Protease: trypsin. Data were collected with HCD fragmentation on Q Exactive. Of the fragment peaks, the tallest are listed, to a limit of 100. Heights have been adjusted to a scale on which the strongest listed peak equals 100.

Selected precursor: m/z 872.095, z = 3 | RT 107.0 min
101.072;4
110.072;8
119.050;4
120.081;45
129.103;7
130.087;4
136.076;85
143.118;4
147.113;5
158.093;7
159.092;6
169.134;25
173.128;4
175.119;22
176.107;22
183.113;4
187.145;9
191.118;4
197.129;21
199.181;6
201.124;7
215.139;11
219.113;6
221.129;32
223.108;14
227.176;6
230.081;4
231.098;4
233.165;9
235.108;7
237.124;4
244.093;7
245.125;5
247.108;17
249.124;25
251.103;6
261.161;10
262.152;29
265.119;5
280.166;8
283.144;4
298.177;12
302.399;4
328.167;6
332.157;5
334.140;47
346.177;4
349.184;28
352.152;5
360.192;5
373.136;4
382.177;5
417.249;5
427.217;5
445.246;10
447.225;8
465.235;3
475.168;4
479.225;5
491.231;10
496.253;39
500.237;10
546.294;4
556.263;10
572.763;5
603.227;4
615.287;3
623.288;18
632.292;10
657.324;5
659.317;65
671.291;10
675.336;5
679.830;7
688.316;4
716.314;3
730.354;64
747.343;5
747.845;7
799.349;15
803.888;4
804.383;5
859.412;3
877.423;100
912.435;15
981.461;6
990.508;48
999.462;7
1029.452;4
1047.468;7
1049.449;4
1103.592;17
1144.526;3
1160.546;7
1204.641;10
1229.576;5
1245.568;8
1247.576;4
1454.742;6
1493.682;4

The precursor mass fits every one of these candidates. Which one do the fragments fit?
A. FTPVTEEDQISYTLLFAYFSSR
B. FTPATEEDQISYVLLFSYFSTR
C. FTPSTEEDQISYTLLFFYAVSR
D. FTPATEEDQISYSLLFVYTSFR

Choose A, FTPVTEEDQISYTLLFAYFSSR. Matched b and y ions per candidate: 20 for A, 3 for B, 4 for C and 3 for D.

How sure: 99%
Marked peaks: immonium Q (101.072) | immonium F (120.081) | immonium Y (136.076) | y1-NH3 (158.093) | int(PV-CO) (169.134) | int(VT-CO) (173.128) | y1 (175.119) | int(VT-H2O) (183.113) | int(TL-CO) (187.145) | int(FA-CO) (191.118) | int(PV) (197.129) | int(LL-CO) (199.181) | int(VT) (201.124) | int(TL) (215.139) | int(FA) (219.113) | a2 (221.129) | int(SY-CO) (223.108) | int(LL) (227.176) | int(TE) (231.098) | int(LF-CO) (233.165) | int(AY) (235.108) | int(YT-CO) (237.124) | int(DQ) (244.093) | y2-NH3 (245.125) | int(YT-H2O) (247.108) | b2 (249.124) | int(SY) (251.103) | int(LF) (261.161) | y2 (262.152) | int(YT) (265.119) | int(TPV-H2O) (280.166) | int(TPV) (298.177) | b3-H2O (328.167) | y3-NH3 (332.157) | int(SYT-H2O) (334.140) | b3 (346.177) | y3 (349.184) | int(SYT) (352.152) | int(EDQ) (373.136) | int(FAY) (382.177) | a4 (417.249) | int(PVTE) (427.217) | b4 (445.246) | int(ISYT) (465.235) | int(TEED) (475.168) | y4-NH3 (479.225) | y4 (496.253) | b5 (546.294) | int(PVTEE) (556.263) | b6-H2O (657.324) | y5 (659.317) | int(PVTEED) (671.291) | b6 (675.336) | y6 (730.354) | b7 (804.383) | y7-H2O (859.412) | y7 (877.423) | y8 (990.508) | b9-H2O (1029.452) | b9 (1047.468) | y9 (1103.592) | b10 (1160.546) | y10 (1204.641) | b11-H2O (1229.576) | b11 (1247.576) | y12 (1454.742) | b13-H2O (1493.682)